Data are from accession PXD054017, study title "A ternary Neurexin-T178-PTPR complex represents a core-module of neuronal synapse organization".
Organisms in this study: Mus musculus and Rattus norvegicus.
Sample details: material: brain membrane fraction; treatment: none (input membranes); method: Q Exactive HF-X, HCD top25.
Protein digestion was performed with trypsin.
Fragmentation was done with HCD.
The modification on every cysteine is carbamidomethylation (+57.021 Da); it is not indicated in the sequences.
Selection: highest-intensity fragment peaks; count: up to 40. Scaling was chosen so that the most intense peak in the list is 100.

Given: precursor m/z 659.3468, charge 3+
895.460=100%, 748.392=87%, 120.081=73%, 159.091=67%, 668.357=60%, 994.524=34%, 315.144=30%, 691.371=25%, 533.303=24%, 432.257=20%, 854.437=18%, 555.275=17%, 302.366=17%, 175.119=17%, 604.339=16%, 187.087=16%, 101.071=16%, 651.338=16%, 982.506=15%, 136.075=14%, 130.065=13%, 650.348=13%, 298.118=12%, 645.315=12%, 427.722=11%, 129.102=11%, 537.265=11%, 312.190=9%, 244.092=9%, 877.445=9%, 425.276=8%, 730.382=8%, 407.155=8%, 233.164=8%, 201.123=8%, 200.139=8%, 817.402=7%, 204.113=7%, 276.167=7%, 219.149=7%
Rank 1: QDPTLLWQVFGSATGVTR
Estimated confidence: 99%
Competing matches: none
PTMs: none; Molecular formula: C89H138N24O27; Theoretical neutral mass: 1975.0163 Da; Error: +1.1 ppm; Matched intensity: 81%; Backbone bonds with an ion: 13 of 17; Observed mass: 1975.019 Da; Order not shown by the fragments: Q1-D2, P3-L5, G15-V16
Ion assignments:
895.460=100% "y9", 748.392=87% "y8", 120.081=73% "imm. F", 159.091=67% "imm. W", 668.357=60% "b6", 994.524=34% "y10", 315.144=30% "int WQ", 691.371=25% "y7", 533.303=24% "y5", 432.257=20% "y4", 854.437=18% "b7", 555.275=17% "b5", 302.366=17% "?", 175.119=17% "y1", 604.339=16% "y6", 187.087=16% "?", 101.071=16% "a1", 651.338=16% "b6-NH3", 982.506=15% "?", 136.075=14% "?", 130.065=13% "?", 650.348=13% "b6-H2O", 298.118=12% "?", 645.315=12% "?", 427.722=11% "?", 129.102=11% "?", 537.265=11% "b5-H2O", 312.190=9% "int PTL", 244.092=9% "b2", 877.445=9% "y9-H2O", 425.276=8% "int PTLL", 730.382=8% "y8-H2O", 407.155=8% "?", 233.164=8% "?", 201.123=8% "int VT", 200.139=8% "?", 817.402=7% "?", 204.113=7% "?", 276.167=7% "y2", 219.149=7% "?"